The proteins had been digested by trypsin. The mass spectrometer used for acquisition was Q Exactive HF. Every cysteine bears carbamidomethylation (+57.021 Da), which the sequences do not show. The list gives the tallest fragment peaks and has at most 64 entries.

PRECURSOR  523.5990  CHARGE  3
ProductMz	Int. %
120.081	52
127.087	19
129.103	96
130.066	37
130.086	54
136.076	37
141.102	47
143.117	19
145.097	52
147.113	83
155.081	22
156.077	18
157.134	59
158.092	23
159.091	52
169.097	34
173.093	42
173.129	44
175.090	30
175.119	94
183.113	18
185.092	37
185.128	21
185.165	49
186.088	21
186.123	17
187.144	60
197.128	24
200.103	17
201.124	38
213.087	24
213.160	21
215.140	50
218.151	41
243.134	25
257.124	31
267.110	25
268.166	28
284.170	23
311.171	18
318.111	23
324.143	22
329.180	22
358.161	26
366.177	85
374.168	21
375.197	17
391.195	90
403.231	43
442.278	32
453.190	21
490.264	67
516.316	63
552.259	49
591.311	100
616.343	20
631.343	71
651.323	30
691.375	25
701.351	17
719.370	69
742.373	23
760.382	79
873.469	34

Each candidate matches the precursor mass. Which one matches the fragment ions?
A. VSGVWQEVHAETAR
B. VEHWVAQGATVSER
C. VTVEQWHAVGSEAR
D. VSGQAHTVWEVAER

Which one? B, VEHWVAQGATVSER. b and y ion matches: 1 for A, 8 for B, 3 for C and 2 for D.

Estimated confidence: near certain, 99%
Peak annotations: 175.119 y(1) | 391.195 y(3) | 490.264 y(4) | 591.311 y(5) | 719.370 y(7) | 366.177 b(3) | 552.259 b(4) | 651.323 b(5) | 158.092 y(1)-17 | 374.168 y(3)-17 | 201.124 a(2) | 257.124 internal-AQG | 329.180 internal-GATV | 453.190 internal-EHW | 159.091 immonium W
Another precursor seems to contribute: ATLEDLGQAK, charge 2, m/z 523.28; its peaks: 147.113 y(1) | 173.093 b(2) | 218.151 y(2) | 403.231 y(4) | 516.316 y(5) | 631.343 y(6) | 760.382 y(7) | 873.469 y(8)